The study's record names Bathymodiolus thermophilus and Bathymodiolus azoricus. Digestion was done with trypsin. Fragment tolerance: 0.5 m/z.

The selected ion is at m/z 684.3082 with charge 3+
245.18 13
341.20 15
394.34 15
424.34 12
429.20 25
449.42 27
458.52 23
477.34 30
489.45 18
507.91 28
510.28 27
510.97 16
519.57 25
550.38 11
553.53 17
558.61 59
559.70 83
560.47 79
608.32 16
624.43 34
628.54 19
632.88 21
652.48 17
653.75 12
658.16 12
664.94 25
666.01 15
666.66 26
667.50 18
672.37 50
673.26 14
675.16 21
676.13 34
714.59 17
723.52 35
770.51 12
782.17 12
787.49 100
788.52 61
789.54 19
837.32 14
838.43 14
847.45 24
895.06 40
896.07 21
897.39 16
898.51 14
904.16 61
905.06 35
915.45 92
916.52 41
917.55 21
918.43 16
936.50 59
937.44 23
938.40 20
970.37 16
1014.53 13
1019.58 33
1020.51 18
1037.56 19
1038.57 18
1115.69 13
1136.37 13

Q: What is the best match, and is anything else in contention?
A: {"LMDEYAGGVTVQYM[+15.9949]TNDK": "very strong"}

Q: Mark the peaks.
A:
* 394.34 = y6++
* 458.52 = y7++
* 477.34 = y4+
* 489.45 = b4+
* 507.91 = y8++
* 519.57 = b10++
* 558.61 = y9++
* 624.43 = y5+
* 632.88 = b12++
* 652.48 = b5+
* 664.94 = y12++
* 714.59 = b13++
* 723.52 = b6+
* 782.17 = y14++
* 787.49 = y6+
* 788.52 = y6+ M+1
* 904.16 = y16++
* 915.45 = y7+
* 916.52 = y7+ M+1
* 936.50 = b9+
* 937.44 = b9+ M+1
* 1014.53 = y8+
* 1019.58 = b10-H2O+
* 1020.51 = b10-H2O+ M+1
* 1037.56 = b10+
* 1115.69 = y9+

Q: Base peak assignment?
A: Identity of m/z 787.49: y6+ - the last 6 residues (YMTNDK), charge 1+.